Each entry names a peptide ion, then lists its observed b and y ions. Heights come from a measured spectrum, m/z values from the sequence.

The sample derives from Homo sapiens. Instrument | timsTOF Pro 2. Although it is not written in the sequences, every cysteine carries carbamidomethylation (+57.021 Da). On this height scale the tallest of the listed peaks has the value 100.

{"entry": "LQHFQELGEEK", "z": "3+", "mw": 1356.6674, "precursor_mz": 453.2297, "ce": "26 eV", "masses": [276.155,379.209,392.193,462.219,490.240,526.277,541.767,558.770,575.304,606.288,654.336,704.346,783.378,832.405], "heights": [41,82,68,100,50,39,49,47,65,21,51,21,43,37], "annotation": ["y_2","b_3","b_6^2","y_4","y_8^2","b_4","b_9^2","y_9^2","y_5","b_10^2","b_5","y_6","b_6","y_7"]}

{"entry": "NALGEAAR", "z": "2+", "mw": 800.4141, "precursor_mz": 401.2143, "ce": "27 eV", "masses": [246.156,299.171,317.193,446.236,503.257,616.341,627.310,687.378], "heights": [23,27,30,24,100,59,31,27], "annotation": ["y_2","b_3","y_3","y_4","y_5","y_6","b_7","y_7"]}

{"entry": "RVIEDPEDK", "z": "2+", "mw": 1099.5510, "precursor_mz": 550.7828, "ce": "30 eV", "masses": [262.140,391.182,488.235,498.303,613.330,710.383,839.426,845.389,944.457,954.453], "heights": [21,36,100,8,48,21,19,11,34,8], "annotation": ["y_2","y_3","y_4","b_4","b_5","b_6","b_7","y_7","y_8","b_8"]}

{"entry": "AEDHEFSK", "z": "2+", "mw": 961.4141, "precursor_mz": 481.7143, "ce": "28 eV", "masses": [201.087,234.145,381.213,453.173,510.256,582.215,647.315,729.284,762.342,816.316,891.384], "heights": [33,13,25,66,36,50,49,23,100,29,47], "annotation": ["b_2","y_2","y_3","b_4","y_4","b_5","y_5","b_6","y_6","b_7","y_7"]}

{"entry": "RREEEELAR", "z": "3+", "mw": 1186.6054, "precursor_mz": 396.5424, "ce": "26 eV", "masses": [221.630,246.156,286.151,309.166,350.672,359.240,415.194,471.736,488.283,507.254,516.259,617.325,746.368,829.380,875.411], "heights": [48,44,55,43,32,47,100,71,45,49,41,39,16,16,16], "annotation": ["b_3^2","y_2","b_4^2","y_5^2","b_5^2","y_3","b_6^2","b_7^2","y_4","b_8^2","y_8^2","y_5","y_6","b_6","y_7"]}

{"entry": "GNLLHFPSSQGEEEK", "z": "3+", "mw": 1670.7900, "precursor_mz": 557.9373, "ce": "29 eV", "masses": [276.155,285.156,341.687,405.198,433.730,495.722,534.241,535.299,569.257,569.786,591.262,637.786,682.367,694.328,719.321,750.870,806.353,866.452,893.385,953.484,990.437,1137.506], "heights": [20,24,69,24,43,49,49,34,39,38,100,54,21,50,40,47,23,9,37,11,25,51], "annotation": ["y_2","b_3","b_6^2","y_3","b_8^2","y_9^2","y_4","b_5","y_10^2","b_11^2","y_5","y_11^2","b_6","y_12^2","y_6","y_13^2","y_7","b_8","y_8","b_9","y_9","y_10"]}

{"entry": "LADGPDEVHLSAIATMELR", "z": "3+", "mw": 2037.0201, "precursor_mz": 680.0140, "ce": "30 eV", "masses": [300.155,325.171,357.177,360.689,467.717,496.266,524.259,548.286,567.775,603.293,621.337,649.334,659.836,670.871,695.354,698.299,720.371,797.368,833.455,841.433,869.943,927.457,962.975,991.524], "heights": [38,100,14,59,69,47,62,46,54,74,43,46,44,13,57,28,51,59,26,52,61,91,52,48], "annotation": ["b_3","y_5^2","b_4","y_6^2","b_9^2","y_9^2","b_10^2","y_4","b_11^2","b_12^2","y_11^2","y_5","b_13^2","y_12^2","b_14^2","b_7","y_6","b_8","y_7","y_15^2","y_16^2","y_17^2","y_18^2","y_9"]}

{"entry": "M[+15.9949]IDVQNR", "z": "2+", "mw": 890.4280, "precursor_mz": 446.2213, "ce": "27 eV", "masses": [261.127,289.162,376.154,417.220,516.289,631.316,744.400], "heights": [20,34,15,33,100,91,22], "annotation": ["b_2","y_2","b_3","y_3","y_4","y_5","y_6"]}

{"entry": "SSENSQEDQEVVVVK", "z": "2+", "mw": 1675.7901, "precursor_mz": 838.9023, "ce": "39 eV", "masses": [246.181,304.114,345.250,418.157,444.318,505.189,543.386,633.247,672.429,762.290,800.488,877.317,915.515,1044.557,1172.616,1233.487,1259.648], "heights": [73,15,51,51,76,100,54,12,14,30,31,12,15,26,34,48,14], "annotation": ["y_2","b_3","y_3","b_4","y_4","b_5","y_5","b_6","y_6","b_7","y_7","b_8","y_8","y_9","y_10","b_11","y_11"]}

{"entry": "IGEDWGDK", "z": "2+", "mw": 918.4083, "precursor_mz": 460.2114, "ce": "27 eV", "masses": [262.140,319.161,505.241,601.262,620.267,749.310,806.332], "heights": [50,58,42,10,58,10,100], "annotation": ["y_2","y_3","y_4","b_5","y_5","y_6","y_7"]}

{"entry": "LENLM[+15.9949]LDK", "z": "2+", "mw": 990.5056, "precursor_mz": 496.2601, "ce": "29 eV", "masses": [243.134,262.140,357.177,375.224,470.261,522.259,635.343,749.386,878.429], "heights": [15,48,31,36,14,63,55,100,27], "annotation": ["b_2","y_2","b_3","y_3","b_4","y_4","y_5","y_6","y_7"]}

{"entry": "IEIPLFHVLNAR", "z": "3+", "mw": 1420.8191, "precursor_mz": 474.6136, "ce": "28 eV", "masses": [243.134,355.209,360.199,428.743,473.283,485.285,533.811,566.355,572.352,590.353,709.410,713.423,856.479,969.563,1066.616], "heights": [69,70,48,85,57,53,64,25,59,85,100,28,58,39,14], "annotation": ["b_2","y_6^2","y_3","y_7^2","y_4","y_8^2","y_9^2","b_5","y_5","y_10^2","y_6","b_6","y_7","y_8","y_9"]}

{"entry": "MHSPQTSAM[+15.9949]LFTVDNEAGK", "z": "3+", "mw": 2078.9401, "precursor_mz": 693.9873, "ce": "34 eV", "masses": [269.107,356.139,385.169,417.204,420.687,490.738,494.205,518.257,581.250,633.284,674.805,732.352,769.330,833.400,840.367,980.468,987.402,1100.486], "heights": [51,49,100,64,94,87,56,30,25,49,62,81,31,68,46,33,14,15], "annotation": ["b_2","b_3","b_7^2","y_8^2","b_8^2","y_9^2","b_9^2","y_5","b_5","y_6","b_12^2","y_7","b_7","y_8","b_8","y_9","b_9","b_10"]}

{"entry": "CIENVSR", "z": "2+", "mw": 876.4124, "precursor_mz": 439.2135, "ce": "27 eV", "masses": [262.151,274.122,361.219,403.165,475.262,604.305,616.276,717.389], "heights": [29,49,26,7,100,69,16,13], "annotation": ["y_2","b_2","y_3","b_3","y_4","y_5","b_5","y_6"]}